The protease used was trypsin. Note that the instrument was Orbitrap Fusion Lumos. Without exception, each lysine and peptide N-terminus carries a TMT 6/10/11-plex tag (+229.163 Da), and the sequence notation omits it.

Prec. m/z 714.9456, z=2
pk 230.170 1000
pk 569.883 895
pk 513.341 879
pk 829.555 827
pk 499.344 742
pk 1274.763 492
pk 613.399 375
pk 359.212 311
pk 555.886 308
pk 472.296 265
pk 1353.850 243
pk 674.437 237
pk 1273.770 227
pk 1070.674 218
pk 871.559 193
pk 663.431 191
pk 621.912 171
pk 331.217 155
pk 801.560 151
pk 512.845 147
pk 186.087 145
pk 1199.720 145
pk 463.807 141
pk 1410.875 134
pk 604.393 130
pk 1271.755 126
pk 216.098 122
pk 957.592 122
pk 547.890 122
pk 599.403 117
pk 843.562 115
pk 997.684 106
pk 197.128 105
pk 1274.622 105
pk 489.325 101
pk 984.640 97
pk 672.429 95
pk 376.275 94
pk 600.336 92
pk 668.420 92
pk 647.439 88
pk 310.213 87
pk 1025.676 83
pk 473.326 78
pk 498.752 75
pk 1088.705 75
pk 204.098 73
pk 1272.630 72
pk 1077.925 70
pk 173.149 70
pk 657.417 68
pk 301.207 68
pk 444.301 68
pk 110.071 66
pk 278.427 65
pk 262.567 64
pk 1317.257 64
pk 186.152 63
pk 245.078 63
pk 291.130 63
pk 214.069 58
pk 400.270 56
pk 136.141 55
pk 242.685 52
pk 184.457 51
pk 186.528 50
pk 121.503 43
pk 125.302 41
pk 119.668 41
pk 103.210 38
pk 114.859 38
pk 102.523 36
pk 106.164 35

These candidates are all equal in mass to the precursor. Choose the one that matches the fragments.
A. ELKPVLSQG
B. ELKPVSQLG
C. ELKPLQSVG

The answer is A. A count of matched b and y ions gives 14 for A, 10 for B and 8 for C.

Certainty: 0.99
Peak assignments:
mz,ion
186.087,y2-H2O
197.128,PV internal
204.098,y2
216.098,SQ internal
230.170,whole tag
291.130,y3
310.213,PVL internal
331.217,a1
359.212,b1
444.301,a2
463.807,b4²⁺
472.296,b2
513.341,b5²⁺
569.883,b6²⁺
600.336,y6
604.393,b7-H2O²⁺
613.399,b7²⁺
668.420,b8-H2O²⁺
801.560,a3
829.555,b3
957.592,y7
997.684,a5
1025.676,b5
1070.674,y8
1353.850,b8